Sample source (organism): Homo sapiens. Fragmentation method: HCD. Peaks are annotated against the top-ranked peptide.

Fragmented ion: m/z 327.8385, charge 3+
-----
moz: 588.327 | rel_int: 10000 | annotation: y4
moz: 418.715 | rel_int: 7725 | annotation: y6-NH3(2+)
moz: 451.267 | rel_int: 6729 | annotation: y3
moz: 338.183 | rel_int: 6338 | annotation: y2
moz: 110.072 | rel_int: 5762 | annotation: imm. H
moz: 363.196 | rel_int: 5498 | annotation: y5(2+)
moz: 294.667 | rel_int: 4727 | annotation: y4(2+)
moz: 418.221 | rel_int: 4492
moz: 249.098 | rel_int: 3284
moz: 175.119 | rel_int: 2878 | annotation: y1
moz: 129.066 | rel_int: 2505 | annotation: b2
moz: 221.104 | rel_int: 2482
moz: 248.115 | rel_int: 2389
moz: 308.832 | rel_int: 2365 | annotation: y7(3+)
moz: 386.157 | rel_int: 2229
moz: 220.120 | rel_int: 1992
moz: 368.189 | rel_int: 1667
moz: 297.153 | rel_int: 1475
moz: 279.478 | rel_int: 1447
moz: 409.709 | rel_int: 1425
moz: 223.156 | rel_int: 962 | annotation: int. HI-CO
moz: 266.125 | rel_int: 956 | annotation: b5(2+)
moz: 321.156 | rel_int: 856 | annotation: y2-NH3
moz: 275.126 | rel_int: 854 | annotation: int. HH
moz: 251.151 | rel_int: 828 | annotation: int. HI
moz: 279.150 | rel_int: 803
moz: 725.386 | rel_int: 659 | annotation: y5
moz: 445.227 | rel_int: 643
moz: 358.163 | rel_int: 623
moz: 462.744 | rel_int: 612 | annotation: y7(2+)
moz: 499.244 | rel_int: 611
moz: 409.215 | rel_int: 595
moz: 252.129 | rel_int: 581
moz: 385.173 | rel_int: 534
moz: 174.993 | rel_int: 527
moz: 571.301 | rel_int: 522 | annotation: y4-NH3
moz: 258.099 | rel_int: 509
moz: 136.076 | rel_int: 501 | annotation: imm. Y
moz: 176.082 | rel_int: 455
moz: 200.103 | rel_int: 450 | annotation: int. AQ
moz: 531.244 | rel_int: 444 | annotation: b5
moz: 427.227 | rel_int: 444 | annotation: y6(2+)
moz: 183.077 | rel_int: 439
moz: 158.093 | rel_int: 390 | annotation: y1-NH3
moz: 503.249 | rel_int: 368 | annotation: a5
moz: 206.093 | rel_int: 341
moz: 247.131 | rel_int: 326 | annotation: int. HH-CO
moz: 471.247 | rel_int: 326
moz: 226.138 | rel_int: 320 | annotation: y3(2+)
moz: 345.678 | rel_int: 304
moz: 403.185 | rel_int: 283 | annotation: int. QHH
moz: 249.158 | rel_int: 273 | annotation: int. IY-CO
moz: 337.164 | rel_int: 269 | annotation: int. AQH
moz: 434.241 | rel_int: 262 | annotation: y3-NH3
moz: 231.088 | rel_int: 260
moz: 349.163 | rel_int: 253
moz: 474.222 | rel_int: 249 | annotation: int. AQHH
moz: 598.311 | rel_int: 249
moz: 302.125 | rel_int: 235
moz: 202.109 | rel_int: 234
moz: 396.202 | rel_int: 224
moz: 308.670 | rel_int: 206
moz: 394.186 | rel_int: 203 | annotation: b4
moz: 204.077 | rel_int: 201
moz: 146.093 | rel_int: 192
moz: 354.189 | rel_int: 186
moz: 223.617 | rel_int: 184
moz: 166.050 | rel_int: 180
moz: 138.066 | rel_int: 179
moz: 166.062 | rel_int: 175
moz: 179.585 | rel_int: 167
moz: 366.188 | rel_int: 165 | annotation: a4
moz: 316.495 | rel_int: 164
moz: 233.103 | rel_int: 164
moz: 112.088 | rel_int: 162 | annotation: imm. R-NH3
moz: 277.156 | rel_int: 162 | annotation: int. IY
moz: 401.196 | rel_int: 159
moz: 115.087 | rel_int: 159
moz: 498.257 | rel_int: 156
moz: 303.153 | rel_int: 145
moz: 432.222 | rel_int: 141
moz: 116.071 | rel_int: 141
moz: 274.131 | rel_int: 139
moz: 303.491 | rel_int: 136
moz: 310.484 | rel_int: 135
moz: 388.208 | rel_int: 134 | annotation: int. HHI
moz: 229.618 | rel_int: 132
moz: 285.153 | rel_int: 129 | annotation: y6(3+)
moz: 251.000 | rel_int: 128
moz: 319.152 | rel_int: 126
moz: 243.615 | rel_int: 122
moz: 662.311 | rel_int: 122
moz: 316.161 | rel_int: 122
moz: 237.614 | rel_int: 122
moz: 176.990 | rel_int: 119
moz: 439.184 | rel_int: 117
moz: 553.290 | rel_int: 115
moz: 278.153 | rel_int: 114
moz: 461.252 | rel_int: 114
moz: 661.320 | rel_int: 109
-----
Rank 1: GAQHHIYR
How sure: 99%
Elemental formula: C43H64N16O11
Theoretical neutral mass: 980.4940 Da
Mass error: -0.4 ppm
Explained intensity: 64%
Measured neutral mass: 980.494 Da